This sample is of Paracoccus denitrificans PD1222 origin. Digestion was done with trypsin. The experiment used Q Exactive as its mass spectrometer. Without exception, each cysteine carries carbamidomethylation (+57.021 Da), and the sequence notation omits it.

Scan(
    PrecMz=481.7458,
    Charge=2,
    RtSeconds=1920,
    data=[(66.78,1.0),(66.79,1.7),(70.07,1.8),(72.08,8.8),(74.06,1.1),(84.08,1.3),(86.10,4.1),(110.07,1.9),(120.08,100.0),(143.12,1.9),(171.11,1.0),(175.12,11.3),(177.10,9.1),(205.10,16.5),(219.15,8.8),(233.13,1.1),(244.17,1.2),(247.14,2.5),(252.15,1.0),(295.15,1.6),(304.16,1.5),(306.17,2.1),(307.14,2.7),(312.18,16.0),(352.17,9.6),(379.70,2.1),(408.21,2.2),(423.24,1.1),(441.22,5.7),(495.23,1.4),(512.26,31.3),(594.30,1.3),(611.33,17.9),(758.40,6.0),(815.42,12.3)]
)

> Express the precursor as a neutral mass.
Applying (m/z − 1.00728) × 2 yields 961.477 Da.

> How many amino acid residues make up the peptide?
Residue count: 8.

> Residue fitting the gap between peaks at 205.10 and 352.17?
With a residue mass of 147.07, phenylalanine (F) matches the gap of 147.07.

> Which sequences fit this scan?
FGFVAEHR
Posterior probability: 0.99

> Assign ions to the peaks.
{"175.12": "y1", "312.18": "y2", "441.22": "y3", "512.26": "y4", "611.33": "y5", "306.17": "y5++", "758.40": "y6", "379.70": "y6++", "815.42": "y7", "408.21": "y7++", "205.10": "b2", "352.17": "b3", "295.15": "y2-NH3", "495.23": "y4-NH3", "594.30": "y5-NH3", "177.10": "a2", "143.12": "int(VA-CO)", "171.11": "int(VA)", "219.15": "int(FV-CO)", "247.14": "int(FV)", "304.16": "int(GFV)", "72.08": "Imm-V", "110.07": "Imm-H", "120.08": "Imm-F"}

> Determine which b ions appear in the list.
b2 and b3.

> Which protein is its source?
Aromatic-amino-acid aminotransferase (tyrB, P95468), residues 335 to 342.

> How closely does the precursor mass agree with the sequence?
m/z (calc) = 481.7458; error = 0.0 ppm.

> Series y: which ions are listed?
y1, y2, y3, y4, y5, y6 and y7.